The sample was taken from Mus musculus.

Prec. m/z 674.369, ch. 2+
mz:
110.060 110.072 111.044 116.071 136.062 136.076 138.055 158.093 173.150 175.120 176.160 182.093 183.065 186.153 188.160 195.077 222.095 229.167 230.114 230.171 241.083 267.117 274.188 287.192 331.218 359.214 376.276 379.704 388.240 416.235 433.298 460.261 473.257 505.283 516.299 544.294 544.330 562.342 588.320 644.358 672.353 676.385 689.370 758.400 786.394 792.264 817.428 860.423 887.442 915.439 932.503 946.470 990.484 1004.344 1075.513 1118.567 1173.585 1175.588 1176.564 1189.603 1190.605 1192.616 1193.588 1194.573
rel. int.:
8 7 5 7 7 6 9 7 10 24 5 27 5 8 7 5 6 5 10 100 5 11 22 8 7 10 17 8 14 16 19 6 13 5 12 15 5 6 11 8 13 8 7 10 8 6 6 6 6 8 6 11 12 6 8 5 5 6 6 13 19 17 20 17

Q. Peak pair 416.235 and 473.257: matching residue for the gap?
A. The two peaks differ by 57.022; this matches glycine (G), residue mass 57.021.

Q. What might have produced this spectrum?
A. [+229.1629]-GQ[+0.9840]GAQNQ[+0.9840]GK[+229.1629] (confidence 0.99)

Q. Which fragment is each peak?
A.
intact tag 230.171
b1 287.192
y1 376.276
a2 388.240
b2 416.235
y2 433.298
b3 473.257
a4 516.299
b4 544.294
y3-H2O 544.330
y3 562.342
a5 644.358
b5 672.353
y4 676.385
a6 758.400
b6 786.394
a7 887.442
b7 915.439
y7 932.503

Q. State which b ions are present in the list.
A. b1, b2, b3, b4, b5, b6 and b7.

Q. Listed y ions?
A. y1, y2, y3, y4 and y7.

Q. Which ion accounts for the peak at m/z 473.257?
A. Peak at m/z 473.257, assigned b3: the first 3 residues (GQG), charge 1+.